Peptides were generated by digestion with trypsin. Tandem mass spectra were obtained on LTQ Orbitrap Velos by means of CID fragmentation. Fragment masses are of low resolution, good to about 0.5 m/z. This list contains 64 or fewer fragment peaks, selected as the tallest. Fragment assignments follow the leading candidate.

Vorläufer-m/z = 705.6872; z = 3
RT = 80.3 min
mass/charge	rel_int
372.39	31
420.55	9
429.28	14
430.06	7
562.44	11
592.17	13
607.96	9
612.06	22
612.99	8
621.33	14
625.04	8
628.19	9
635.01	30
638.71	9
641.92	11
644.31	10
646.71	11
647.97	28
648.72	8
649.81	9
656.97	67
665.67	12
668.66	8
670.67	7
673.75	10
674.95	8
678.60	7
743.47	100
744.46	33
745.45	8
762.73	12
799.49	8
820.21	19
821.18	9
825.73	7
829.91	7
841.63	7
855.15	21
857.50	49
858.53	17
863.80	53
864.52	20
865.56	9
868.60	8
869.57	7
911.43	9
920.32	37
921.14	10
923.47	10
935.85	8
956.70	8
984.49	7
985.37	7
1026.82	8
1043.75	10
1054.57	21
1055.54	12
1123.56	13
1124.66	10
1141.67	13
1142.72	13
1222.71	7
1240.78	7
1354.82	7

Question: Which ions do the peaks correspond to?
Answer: 743.47 (y6), 863.80 (y15(2+)), 857.50 (y7), 920.32 (y16(2+)), 744.46 (y6 iso1), 372.39 (y6(2+) or b3-H2O), 1054.57 (b9-H2O), 864.52 (b15(2+)), 820.21 (y14(2+)), 858.53 (y7 iso1), 429.28 (y7(2+)), 592.17 (b5), 1141.67 (b10-H2O), 762.73 (y13(2+)), 1055.54 (b9-H2O iso1), 644.31 (y11(2+)), 923.47 (b8-H2O), 1043.75 (y9), 956.70 (y8), 1240.78 (b11-H2O), 1354.82 (b12-H2O)

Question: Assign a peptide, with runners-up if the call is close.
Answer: EFISDVHLMSVNPEEQIK
Estimated probability: 99%

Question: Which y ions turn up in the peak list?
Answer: y6, y7, y8, y9, y11, y13, y14, y15 and y16.

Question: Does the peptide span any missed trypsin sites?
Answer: No site was missed.

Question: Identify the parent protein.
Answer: Ribulose-phosphate 3-epimerase (FEF30_01180, A0ABD4SXS7, Mesomycoplasma hyopneumoniae), residues 62 to 79 (not unique: other genes encoding it, 1).